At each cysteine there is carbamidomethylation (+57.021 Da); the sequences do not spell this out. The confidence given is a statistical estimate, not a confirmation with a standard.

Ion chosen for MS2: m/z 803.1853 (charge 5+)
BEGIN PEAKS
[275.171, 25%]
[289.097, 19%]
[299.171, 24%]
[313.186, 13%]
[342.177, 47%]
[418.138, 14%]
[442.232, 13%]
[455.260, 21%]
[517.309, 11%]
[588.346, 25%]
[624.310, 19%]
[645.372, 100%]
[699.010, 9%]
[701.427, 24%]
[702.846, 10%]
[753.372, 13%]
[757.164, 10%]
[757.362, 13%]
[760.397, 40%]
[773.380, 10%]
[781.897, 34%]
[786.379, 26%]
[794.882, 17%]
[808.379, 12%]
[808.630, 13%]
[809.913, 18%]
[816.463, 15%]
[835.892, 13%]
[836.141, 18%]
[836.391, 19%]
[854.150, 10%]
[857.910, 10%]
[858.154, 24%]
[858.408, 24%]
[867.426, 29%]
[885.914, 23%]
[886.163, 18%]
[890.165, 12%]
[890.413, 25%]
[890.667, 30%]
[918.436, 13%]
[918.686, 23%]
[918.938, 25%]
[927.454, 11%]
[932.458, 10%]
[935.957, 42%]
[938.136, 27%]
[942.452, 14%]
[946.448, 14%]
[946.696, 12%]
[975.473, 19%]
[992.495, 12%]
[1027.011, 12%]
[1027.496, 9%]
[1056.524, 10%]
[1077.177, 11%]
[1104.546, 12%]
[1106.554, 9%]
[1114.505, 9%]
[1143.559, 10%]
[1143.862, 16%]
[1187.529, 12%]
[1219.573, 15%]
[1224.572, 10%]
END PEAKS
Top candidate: [Carbamyl]-VAQLEAQCQEPCKDTVQIHDITGKDCQDIANKGAK
Confidence: very strong, 99%
Theoretical neutral mass: 4010.8884 Da
Matched intensity: 40%
Cleavages seen: 18 of 34
Annotated peaks:
342.18 → b3
935.96 → y17(2+)
867.43 → y16(2+)
938.14 → y25(3+)
588.35 → y6
275.17 → y3
299.17 → internal IAN
701.43 → y7
455.26 → b4
624.31 → y17(3+)
836.39 → b21(3+)
809.91 → y15(2+)
1219.57 → y11
816.46 → y8
418.14 → internal CQE
442.23 → internal AQLE
753.37 → y14(2+)
313.19 → internal AQL
992.50 → y18(2+)
1104.55 → y10
1077.18 → y28(3+)
517.31 → y5
927.45 → y17-NH3(2+)
1056.52 → y19(2+)
702.85 → y13(2+)

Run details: The sample was sourced from Homo sapiens. Sample details: material: lung tissue; clinical group: lung squamous cell carcinoma tumor; method: label-free LC-MS/MS, Q Exactive, basic reversed-phase fractionation; fraction: bRPLC fraction 01. Enzyme used for proteolysis: trypsin. Fragment ions were generated by HCD.